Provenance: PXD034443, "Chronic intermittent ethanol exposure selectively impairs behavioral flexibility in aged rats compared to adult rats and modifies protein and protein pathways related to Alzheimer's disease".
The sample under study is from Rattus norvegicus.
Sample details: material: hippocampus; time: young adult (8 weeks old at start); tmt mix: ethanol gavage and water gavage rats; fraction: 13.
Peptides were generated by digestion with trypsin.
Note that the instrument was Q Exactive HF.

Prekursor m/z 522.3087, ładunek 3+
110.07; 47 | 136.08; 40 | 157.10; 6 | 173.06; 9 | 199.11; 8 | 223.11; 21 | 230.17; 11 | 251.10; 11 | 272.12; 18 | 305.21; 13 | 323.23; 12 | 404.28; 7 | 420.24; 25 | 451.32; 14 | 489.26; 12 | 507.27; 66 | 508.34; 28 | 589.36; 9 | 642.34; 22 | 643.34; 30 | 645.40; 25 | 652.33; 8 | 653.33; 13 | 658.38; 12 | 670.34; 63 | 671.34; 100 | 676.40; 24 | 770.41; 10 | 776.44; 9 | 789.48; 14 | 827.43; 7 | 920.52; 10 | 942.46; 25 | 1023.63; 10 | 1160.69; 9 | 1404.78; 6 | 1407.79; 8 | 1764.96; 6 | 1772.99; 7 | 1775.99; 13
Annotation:
- 110.07: imm H
- 305.21: cleaved tag
- 404.28: b1+
- 451.32: y1+
- 508.34: y2+
- 589.36: b3+
- 645.40: y3+
- 658.38: b4-H2O+
- 676.40: b4+
- 776.44: y4+
- 789.48: b5+
- 920.52: b6+
Leading candidate: [TMTpro]-VGQSIMHGK[TMTpro]
Estimated probability: 99%
Molecular formula: C56[13C]14H119N15[15N]4O18S
Calculated mass: 1563.9052 Da
Error: -0.6 ppm
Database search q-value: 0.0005
Neutral mass: 1563.904 Da
Residues whose order the peaks leave open: G2-Q3